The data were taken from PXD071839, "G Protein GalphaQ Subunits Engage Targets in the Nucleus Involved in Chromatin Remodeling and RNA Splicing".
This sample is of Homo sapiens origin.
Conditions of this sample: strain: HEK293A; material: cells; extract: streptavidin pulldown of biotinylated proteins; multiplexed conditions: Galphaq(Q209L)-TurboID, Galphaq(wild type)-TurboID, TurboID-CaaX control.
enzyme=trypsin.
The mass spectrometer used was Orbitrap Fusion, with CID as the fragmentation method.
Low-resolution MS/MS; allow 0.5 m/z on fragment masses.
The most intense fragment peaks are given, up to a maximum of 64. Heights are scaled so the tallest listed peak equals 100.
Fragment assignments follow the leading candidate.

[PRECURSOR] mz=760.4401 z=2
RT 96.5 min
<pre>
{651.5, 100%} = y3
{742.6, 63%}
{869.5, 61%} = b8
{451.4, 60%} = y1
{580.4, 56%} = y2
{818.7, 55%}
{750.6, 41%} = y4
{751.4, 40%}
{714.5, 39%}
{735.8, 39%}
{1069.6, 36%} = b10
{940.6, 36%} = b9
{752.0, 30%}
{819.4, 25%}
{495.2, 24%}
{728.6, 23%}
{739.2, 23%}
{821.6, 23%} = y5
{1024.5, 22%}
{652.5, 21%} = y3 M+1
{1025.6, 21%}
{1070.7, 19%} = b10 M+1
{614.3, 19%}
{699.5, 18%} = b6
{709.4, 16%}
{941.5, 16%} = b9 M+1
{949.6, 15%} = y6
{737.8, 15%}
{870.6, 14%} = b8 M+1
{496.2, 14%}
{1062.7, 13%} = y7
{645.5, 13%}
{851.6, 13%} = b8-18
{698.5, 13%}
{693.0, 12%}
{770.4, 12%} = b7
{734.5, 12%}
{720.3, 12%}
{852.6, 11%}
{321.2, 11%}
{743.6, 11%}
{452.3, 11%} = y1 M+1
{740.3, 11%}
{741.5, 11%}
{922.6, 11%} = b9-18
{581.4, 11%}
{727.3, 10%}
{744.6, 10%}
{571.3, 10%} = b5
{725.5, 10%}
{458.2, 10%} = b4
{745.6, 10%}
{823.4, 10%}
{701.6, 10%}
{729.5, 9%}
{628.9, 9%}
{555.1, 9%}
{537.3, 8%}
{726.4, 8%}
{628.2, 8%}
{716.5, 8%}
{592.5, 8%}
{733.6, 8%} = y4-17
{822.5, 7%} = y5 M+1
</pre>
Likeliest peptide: TQEVLQAVAEK[+304.2071] [99%]
Modifications: a TMTpro tag on K11
Formula: C60[13C]7H115N15[15N]2O22
Calculated mass: 1518.8578 Da
Matched intensity: 46%
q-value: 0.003
From protein: A-kinase anchor protein 12 (AKAP12, Q02952)
Position in protein: 1039-1049
Taxon: Homo sapiens
Residues whose order the peaks leave open: T1-V4